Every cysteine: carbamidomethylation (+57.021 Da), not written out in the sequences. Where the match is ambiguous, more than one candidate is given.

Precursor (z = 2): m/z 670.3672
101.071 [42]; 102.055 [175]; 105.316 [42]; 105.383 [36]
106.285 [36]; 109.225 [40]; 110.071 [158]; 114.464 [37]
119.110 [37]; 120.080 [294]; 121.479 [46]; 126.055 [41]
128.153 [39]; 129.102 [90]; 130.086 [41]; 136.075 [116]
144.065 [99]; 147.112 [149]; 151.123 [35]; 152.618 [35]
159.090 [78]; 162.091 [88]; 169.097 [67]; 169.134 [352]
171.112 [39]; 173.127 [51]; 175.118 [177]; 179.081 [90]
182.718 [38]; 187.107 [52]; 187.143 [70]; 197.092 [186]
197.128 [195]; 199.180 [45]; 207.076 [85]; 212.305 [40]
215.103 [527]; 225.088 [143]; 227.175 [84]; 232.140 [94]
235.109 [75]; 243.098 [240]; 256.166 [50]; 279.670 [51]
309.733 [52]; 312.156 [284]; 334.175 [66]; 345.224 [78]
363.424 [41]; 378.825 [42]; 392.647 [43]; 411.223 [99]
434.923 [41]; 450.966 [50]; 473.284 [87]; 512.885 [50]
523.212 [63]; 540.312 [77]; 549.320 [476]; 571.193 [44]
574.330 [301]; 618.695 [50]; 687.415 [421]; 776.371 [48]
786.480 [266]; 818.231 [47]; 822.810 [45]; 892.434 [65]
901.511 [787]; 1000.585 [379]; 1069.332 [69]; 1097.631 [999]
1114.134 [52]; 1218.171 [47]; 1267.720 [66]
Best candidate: (ac)-EAPVDVLTQIGR
Confidence in the match: 0.99
Chemical formula: C58H98N16O20 | Monoisotopic mass: 1338.7143 Da | Explained intensity: 66% | Species: Homo sapiens | Neutral mass: 1338.720 Da | Stretches of unproven order: E1-A2
Peaks accounted for: y_10 = 1097.63, y_8 = 901.51, a_2 = 215.10, y_10 2+ = 549.32, y_6 = 687.42, y_9 = 1000.59, int PV-CO = 169.13, y_5 = 574.33, a_3 = 312.16, y_7 = 786.48, b_2 = 243.10, int PV = 197.13, y_1 = 175.12, imm(E) = 102.06, b_2-H2O = 225.09, int PVDV = 411.22, a_1 = 144.07, y_2 = 232.14, y_4 = 473.28, y_3 = 345.22, y_10-H2O 2+ = 540.31, int AP = 169.10, imm(Q) = 101.07, int IG = 171.11

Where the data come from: The material is from Homo sapiens. The digestion used trypsin. Fragmentation = HCD.